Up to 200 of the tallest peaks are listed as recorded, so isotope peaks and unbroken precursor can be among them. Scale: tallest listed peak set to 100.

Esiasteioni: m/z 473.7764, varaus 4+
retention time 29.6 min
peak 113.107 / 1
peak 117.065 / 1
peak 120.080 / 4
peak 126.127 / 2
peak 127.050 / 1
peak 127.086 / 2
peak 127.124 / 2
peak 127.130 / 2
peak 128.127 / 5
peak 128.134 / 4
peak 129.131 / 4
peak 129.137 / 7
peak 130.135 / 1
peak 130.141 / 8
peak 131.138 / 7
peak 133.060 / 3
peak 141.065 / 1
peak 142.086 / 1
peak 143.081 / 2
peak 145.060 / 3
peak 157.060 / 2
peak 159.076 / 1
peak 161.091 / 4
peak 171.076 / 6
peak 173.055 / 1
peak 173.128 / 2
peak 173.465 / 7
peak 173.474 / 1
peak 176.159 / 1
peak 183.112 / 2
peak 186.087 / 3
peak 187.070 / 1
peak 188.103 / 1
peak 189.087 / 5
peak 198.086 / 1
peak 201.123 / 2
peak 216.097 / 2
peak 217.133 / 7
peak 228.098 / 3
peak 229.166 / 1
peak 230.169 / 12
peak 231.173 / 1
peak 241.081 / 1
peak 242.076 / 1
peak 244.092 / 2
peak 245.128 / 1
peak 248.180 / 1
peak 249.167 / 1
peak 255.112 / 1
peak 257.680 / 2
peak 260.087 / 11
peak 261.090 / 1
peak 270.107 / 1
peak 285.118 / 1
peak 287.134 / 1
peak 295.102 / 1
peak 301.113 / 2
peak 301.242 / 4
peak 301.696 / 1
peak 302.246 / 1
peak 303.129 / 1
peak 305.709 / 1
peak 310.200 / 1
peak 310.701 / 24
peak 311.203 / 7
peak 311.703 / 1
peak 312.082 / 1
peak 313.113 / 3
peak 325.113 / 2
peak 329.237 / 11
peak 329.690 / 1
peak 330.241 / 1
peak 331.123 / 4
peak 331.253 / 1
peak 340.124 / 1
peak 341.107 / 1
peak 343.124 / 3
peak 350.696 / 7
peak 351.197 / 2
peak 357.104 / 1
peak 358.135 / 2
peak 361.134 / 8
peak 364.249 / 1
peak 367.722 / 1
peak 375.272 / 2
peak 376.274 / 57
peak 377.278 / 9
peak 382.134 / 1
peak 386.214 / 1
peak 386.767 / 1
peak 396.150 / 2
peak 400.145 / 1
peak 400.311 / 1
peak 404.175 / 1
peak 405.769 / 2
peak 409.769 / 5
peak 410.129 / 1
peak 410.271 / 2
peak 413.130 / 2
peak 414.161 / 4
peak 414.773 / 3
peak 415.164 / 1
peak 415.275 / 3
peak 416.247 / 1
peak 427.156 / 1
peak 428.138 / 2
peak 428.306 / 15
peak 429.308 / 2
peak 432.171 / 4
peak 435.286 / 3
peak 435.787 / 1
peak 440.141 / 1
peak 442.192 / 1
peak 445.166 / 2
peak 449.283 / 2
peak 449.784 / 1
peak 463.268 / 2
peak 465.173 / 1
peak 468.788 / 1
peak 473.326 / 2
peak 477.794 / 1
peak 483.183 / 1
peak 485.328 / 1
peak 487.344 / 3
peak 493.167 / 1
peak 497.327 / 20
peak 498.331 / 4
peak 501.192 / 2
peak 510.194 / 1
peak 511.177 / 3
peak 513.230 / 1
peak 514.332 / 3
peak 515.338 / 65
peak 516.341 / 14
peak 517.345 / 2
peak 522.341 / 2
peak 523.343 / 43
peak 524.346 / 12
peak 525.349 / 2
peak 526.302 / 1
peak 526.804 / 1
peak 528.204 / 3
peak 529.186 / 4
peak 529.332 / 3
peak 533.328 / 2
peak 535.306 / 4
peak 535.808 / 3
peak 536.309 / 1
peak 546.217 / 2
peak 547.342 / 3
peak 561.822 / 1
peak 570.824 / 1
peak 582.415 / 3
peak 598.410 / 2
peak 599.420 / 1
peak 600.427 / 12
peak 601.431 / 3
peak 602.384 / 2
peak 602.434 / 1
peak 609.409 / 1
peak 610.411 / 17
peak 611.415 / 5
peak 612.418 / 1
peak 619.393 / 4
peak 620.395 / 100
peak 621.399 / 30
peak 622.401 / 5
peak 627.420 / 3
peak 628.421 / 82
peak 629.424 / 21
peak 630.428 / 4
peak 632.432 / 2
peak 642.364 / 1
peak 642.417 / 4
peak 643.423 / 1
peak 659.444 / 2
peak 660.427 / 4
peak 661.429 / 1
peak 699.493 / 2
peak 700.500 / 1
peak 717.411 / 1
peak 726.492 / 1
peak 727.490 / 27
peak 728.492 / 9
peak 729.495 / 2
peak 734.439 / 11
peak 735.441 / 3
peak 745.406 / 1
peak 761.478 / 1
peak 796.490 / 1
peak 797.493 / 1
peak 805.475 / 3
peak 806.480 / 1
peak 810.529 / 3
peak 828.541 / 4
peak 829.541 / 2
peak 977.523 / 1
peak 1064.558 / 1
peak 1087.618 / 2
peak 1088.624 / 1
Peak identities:
  376.274 y1
  523.343 y2
  620.395 y3
  310.701 y3^2
  734.439 y4
  367.722 y4^2
  805.475 y5
  977.523 y7
  1064.558 y8
  329.237 b1
  428.306 b2
  515.338 b3
  628.421 b4
  727.490 b5
  828.541 b6
  1087.618 b9
  602.384 y3-18
  717.411 y4-17
  497.327 b3-18
  610.411 b4-18
  810.529 b6-18
  301.242 a1
  400.311 a2
  487.344 a3
  600.427 a4
  699.493 a5
  117.065 internal SG-28
  127.050 internal SG-18
  145.060 internal SG
  159.076 internal DA-28
  161.091 internal TS-28
  171.076 internal TS-18
  173.055 internal GD
  173.128 internal SL-28
  183.112 internal SL-18
  186.087 internal AN
  187.070 internal DA
  189.087 internal TS
  201.123 internal SL
  217.133 internal PF-28
  242.076 internal SGD-18
  244.092 internal GDA
  245.128 internal PF
  260.087 internal SGD
  301.113 internal DAN
  331.123 internal SGDA
  358.135 internal GDAN
  361.134 internal TSGD
  120.080 imm. F
  230.169 whole tag
  126.127 reporter ion
  127.124 reporter ion
  127.130 reporter ion
  128.127 reporter ion
  128.134 reporter ion
  129.131 reporter ion
  129.137 reporter ion
  130.135 reporter ion
  130.141 reporter ion
  131.138 reporter ion
  231.173 whole tag iso1
  261.090 internal SGD iso1
  302.246 a1 iso1
  311.203 y3^2 iso1
  311.703 y3^2 iso2
  330.241 b1 iso1
  377.278 y1 iso1
  429.308 b2 iso1
  498.331 b3-18 iso1
  516.341 b3 iso1
  517.345 b3 iso2
  524.346 y2 iso1
  525.349 y2 iso2
  601.431 a4 iso1
  602.434 a4 iso2
  611.415 b4-18 iso1
  612.418 b4-18 iso2
  621.399 y3 iso1
  622.401 y3 iso2
  629.424 b4 iso1
  630.428 b4 iso2
  700.500 a5 iso1
  728.492 b5 iso1
  729.495 b5 iso2
  735.441 y4 iso1
  806.480 y5 iso1
  829.541 b6 iso1
  1088.624 b9 iso1
Sequences that fit:
- (+229.16)-VVSLVTSGDANPFK(+229.16): 99%
Modified residues: a TMT 6/10/11-plex tag on the N-terminus and a TMT 6/10/11-plex tag on K14; Theoretical neutral mass: 1891.0821 Da; Error: -2.9 ppm; Matched intensity: 79%; Cleavages seen: 12 of 13; From protein: Dienelactone hydrolase domain-containing protein (CTHT_0013300, G0S1E4); Protein positions: 238-251; Organism: Chaetomium thermophilum; Stretches of unproven order: G8-D9

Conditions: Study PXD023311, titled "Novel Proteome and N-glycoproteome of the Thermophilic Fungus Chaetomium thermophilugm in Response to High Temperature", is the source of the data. Source organism: Thermochaetoides thermophila. Experimental condition: strain: CGMCC 3.17990; material: mycelium; medium: CCM medium; time: 3 days growth; temperature: 30, 50 and 55 °C mixed in one TMT set; fraction: 18. The proteins were cleaved with trypsin. Fragment spectra were generated by HCD and measured on Q Exactive Plus.